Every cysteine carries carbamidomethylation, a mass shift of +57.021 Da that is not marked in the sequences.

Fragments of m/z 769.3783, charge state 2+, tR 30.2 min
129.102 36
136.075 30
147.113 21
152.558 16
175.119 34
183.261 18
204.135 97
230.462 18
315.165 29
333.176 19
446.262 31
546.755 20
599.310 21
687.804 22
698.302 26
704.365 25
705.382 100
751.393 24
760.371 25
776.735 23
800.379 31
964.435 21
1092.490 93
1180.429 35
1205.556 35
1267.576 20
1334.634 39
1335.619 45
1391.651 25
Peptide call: RALEESNYELEGK
Reliability: 99%
Calculated mass: 1536.7420 Da
Matched intensity: 59%
Specificity: one end was not made by the enzyme
Identified fragments:
y1: 147.11
y2: 204.14
y3: 333.18
y4: 446.26
b5: 599.31
b7: 800.38
b9: 1092.49
b9²⁺: 546.76
b10: 1205.56
b11: 1334.63
b12: 1391.65
y1-H2O: 129.10
y3-H2O: 315.17
b12-NH3²⁺: 687.80
precursor-H2O²⁺: 760.37
imm Y: 136.08

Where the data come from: Organism(s): Homo sapiens. Sample details: material: skin. Enzyme used for proteolysis: trypsin. Instrument used: Orbitrap Exploris 480. Fragmentation used: HCD.